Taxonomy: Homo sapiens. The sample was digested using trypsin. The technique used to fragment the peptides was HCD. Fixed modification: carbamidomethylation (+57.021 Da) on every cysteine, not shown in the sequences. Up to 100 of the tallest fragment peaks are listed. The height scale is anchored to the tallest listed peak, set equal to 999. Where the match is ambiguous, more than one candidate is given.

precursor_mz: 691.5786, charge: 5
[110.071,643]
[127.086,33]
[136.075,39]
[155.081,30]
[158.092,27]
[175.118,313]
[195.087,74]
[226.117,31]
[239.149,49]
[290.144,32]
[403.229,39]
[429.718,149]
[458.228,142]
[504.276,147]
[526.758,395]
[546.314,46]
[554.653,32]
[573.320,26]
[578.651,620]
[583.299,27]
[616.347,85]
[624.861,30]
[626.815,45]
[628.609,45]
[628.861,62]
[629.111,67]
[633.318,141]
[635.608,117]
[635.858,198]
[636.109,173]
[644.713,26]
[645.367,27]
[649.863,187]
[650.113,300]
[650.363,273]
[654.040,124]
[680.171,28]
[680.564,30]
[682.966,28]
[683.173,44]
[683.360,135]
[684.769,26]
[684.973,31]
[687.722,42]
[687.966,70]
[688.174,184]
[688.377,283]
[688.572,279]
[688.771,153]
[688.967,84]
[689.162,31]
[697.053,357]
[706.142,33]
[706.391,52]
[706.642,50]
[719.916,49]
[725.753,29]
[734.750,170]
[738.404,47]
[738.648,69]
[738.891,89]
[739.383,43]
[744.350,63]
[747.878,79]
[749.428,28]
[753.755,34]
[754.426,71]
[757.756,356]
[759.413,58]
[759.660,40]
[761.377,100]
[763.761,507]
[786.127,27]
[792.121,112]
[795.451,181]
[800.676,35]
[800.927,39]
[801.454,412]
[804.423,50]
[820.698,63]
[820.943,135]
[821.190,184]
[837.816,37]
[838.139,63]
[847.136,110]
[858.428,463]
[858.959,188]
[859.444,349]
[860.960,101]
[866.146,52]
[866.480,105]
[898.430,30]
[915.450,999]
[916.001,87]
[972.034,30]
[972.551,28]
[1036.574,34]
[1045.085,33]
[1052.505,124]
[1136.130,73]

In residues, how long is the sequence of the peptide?
30 residues.

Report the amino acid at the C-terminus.
Residue: arginine (R).

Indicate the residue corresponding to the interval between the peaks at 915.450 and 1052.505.
Here the gap is 137.055, a match for histidine (H) with its residue mass of 137.059.

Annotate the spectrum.
110.07 imm H; 127.09 int GP-CO; 136.08 imm Y; 155.08 int GP; 158.09 y1-NH3; 175.12 y1; 195.09 int HG; 226.12 int PQ; 239.15 b2-NH3; 290.14 y2; 403.23 y3; 429.72 y7^2; 458.23 y8^2; 504.28 y4; 526.76 y9^2; 578.65 b15^3; 583.30 y10^2; 616.35 b16^3; 626.82 y11^2; 633.32 y5; 654.04 b17^3; 683.36 y12^2; 687.97 prec-H2O^5; 688.17 prec-NH3^5; 688.38 prec-NH3^5 isotope; 688.57 prec-NH3^5 2nd isotope; 688.77 prec-NH3^5 3rd isotope; 697.05 b18^3; 719.92 b13-NH3^2; 734.75 b19^3; 744.35 y6-NH3; 747.88 y13^2; 761.38 y6; 763.76 b20^3; 801.45 b21^3; 804.42 y14^2; 847.14 b22^3; 858.43 y7; 858.96 b15-NH3^2; 860.96 y15^2; 866.15 b23^3; 866.48 b23^3 isotope; 898.43 y8-NH3; 915.45 y8; 972.03 b17-NH3^2; 1045.09 b18^2; 1052.51 y9; 1136.13 b20-H2O^2

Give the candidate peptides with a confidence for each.
VRELYAAARRVLGYDLLELSLHGPQETLDR, near certain

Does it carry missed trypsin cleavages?
n = 3; after R2, R9 and R10.

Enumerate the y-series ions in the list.
y1, y2, y3, y4, y5, y6, y7, y8, y9, y10, y11, y12, y13, y14 and y15.